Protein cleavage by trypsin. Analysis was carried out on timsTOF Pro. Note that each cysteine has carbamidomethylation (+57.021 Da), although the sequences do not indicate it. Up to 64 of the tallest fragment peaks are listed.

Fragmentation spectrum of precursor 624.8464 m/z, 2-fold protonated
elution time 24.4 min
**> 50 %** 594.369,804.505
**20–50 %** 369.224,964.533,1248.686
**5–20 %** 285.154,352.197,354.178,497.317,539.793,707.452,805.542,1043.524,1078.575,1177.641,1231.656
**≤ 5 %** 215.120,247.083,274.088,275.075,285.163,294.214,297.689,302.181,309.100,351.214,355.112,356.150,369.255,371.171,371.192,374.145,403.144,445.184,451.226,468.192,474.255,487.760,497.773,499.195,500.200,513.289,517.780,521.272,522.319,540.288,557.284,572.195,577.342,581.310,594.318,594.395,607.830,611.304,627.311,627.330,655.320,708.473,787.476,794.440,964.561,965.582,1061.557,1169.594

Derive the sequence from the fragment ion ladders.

Precursor m/z = 624.8464, charge = 2+, neutral mass = 1247.678 Da.

y ions read from the C-terminal end; the starting point is water plus a proton (19.018):
y(n) 369.224: +350.206 = a gap that this step does not resolve
y(n) 497.317: +128.093 = K
y(n) 594.369: +97.052 = P
y(n) 707.452: +113.083 = L/I
y(n) 804.505: +97.053 = P
y(n) 964.533: +160.028 = C(+57.02)
y(n) 1078.575: +114.042 = N
y(n) 1177.641: +99.066 = V
From the end of the y ladder to the whole peptide (MH+): 71.04 = A

b ions: N-terminus first, starting mass one proton (1.007):
b(n) 285.154: +284.147 = a gap consistent with F + H, or Q + R
b(n) 445.184: +160.030 = C(+57.02)
b(n) 655.320: +210.136 = a gap consistent with L/I + P

What the steps support is AVNCPLPK<gap 350.206>; they leave the rest open. I and L are not distinguished.

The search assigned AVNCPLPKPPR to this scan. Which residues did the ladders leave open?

350.206 = PPR (calculated 350.207)
Peptide mass: 1247.681 Da (calculated).

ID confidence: secure
Annotation:
* 285.154 = b3
* 297.689 = y5++
* 351.214 = y3-H2O
* 352.197 = y3-NH3
* 369.224 = y3
* 371.171 = int CPL
* 374.145 = int VNC
* 445.184 = b4
* 474.255 = y8-NH3++
* 497.317 = y4
* 539.793 = y9++
* 577.342 = y5-NH3
* 594.369 = y5
* 655.320 = b6
* 707.452 = y6
* 787.476 = y7-NH3
* 804.505 = y7
* 964.533 = y8
* 1061.557 = y9-NH3
* 1078.575 = y9
* 1177.641 = y10
* 1248.686 = p